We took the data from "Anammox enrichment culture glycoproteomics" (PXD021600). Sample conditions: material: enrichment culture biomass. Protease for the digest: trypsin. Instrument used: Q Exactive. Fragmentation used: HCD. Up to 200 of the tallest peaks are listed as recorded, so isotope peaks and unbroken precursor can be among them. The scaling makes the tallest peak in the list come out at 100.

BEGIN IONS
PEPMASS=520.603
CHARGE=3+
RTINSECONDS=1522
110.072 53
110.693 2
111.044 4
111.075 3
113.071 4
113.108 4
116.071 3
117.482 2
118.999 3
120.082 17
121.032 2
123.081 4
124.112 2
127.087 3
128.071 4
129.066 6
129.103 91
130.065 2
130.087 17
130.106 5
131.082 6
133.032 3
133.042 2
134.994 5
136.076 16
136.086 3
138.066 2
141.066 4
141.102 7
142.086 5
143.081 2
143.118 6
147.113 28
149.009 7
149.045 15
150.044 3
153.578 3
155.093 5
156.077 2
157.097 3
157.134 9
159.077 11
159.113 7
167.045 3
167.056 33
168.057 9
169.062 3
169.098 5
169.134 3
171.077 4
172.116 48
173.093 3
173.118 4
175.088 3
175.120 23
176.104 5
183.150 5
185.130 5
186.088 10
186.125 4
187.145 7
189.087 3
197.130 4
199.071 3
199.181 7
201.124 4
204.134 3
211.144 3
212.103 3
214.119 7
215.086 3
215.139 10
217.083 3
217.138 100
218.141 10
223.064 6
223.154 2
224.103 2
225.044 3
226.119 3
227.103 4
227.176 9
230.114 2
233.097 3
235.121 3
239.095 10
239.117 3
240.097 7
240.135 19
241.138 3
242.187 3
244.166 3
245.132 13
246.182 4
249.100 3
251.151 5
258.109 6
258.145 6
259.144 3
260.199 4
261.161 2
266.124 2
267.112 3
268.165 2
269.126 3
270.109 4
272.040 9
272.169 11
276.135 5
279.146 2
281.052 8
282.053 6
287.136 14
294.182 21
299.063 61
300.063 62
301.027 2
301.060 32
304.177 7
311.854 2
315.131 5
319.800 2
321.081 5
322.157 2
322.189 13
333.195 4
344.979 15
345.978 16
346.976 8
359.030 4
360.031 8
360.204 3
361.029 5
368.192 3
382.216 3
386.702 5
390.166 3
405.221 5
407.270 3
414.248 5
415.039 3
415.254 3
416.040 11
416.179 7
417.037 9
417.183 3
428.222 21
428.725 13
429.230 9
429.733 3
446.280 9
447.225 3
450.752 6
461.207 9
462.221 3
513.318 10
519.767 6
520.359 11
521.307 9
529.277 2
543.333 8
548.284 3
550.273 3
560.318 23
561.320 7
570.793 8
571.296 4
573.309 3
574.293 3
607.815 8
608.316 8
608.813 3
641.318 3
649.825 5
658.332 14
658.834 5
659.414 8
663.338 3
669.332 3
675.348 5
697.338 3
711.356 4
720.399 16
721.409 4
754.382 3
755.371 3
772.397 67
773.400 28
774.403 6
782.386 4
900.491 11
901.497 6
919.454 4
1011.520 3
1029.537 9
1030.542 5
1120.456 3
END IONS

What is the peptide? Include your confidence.
MITGQEKPDNGTIR
Assignment confidence: 0.99

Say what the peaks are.
y1 = 175.120; y4 = 446.280; y5 = 560.318; y6 = 675.348; y7 = 772.397; y7^2 = 386.702; y8 = 900.491; y8^2 = 450.752; y9 = 1029.537; y11^2 = 607.815; y12^2 = 658.332; b2 = 245.132; y3-H2O^2 = 186.125; y7-H2O = 754.382; y7-NH3 = 755.371; y9-H2O = 1011.520; y10-NH3^2 = 570.793; y12-NH3^2 = 649.825; a2 = 217.138; int. TGQ-H2O = 269.126; int. TGQ = 287.136; int. GQE = 315.131; int. TGQE = 416.179; a2+i = 218.141; int. TGQE+i = 417.183; y5+i = 561.320; y10-NH3^2+i = 571.296; y11^2+i = 608.316; y11^2+2i = 608.813; y12^2+i = 658.834; y7+i = 773.400; y7+2i = 774.403; y8+i = 901.497; y9+i = 1030.542

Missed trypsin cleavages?
There are none.

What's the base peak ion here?
You are looking at a2 at m/z 217.138, which corresponds to the first 2 residues (MI), charge 1+, minus CO.

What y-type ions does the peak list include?
y1, y4, y5, y6, y7, y8, y9, y11 and y12.